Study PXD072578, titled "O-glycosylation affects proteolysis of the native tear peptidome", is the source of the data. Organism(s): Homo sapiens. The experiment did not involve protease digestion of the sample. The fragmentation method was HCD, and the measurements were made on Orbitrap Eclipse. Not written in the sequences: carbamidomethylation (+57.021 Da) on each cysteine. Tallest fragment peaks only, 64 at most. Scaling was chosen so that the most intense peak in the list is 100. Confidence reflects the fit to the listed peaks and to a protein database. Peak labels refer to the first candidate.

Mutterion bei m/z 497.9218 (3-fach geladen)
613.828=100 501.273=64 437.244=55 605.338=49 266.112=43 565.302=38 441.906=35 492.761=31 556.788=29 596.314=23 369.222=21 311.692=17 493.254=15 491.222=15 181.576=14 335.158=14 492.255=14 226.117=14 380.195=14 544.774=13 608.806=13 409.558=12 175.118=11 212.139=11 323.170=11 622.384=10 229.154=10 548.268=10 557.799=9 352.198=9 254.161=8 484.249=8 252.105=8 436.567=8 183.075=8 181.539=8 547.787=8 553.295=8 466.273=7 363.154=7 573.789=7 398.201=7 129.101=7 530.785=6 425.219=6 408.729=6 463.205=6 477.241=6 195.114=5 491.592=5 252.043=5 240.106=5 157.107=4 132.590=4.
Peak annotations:
613.828: y11 2+
501.273: y9 2+
437.244: y8 2+
266.112: b3
565.302: y10 2+
441.906: y12 3+
492.761: y9-NH3 2+
556.788: y10-NH3 2+
369.222: y3
311.692: y5 2+
491.222: b5
492.255: p-NH3 3+
226.117: internal PQ
380.195: internal GPPQ
175.118: y1
323.170: internal PPQ
622.384: y5
352.198: y3-NH3
254.161: y2-H2O
408.729: y7 2+
195.114: internal PP
157.107: y1-H2O
Call: [Gln->pyro-Glu]-QGPPQQGGHPRPPR (confidence 0.99)
PTMs: cyclisation to pyroglutamate on the N-terminus; Molecular formula: C64H98N24O18; Calculated mass: 1490.7491 Da; Precursor error: -3.7 ppm; Intensity explained: 63%; Bonds covered: 9 of 13; Source protein: Salivary acidic proline-rich phosphoprotein 1/2 (PRH1, P02810); Protein positions: 109-122; Taxon: Homo sapiens